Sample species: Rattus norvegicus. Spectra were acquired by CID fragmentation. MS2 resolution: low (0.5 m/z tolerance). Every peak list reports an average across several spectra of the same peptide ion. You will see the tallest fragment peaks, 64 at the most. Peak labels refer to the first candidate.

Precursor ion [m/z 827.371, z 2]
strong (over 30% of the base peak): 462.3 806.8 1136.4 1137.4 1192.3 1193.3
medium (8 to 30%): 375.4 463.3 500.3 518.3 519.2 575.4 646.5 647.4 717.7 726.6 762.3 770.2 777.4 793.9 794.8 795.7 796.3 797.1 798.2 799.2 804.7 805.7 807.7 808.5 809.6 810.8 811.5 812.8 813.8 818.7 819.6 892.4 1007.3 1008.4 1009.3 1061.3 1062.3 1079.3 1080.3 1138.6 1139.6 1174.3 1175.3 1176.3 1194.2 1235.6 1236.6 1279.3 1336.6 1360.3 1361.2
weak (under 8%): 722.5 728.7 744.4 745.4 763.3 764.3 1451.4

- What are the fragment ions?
  375.4 [y3] | 462.3 [y4] | 575.4 [y5] | 646.5 [y6] | 777.4 [y7] | 892.4 [y8] | 1136.4 [y10] | 1235.6 [y11] | 1336.6 [y12] | 726.6 [y13++] | 518.3 [b5] | 762.3 [b7] | 1079.3 [b10] | 500.3 [b5-H2O] | 744.4 [b7-H2O] | 463.3 [y4 13C] | 519.2 [b5 13C] | 763.3 [b7 13C] | 1080.3 [b10 13C] | 1137.4 [y10 13C] | 1236.6 [y11 13C]

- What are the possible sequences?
  AMDTVEDDMAISVEK (prob. 0.99)

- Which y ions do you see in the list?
  y3, y4, y5, y6, y7, y8, y10, y11, y12 and y13.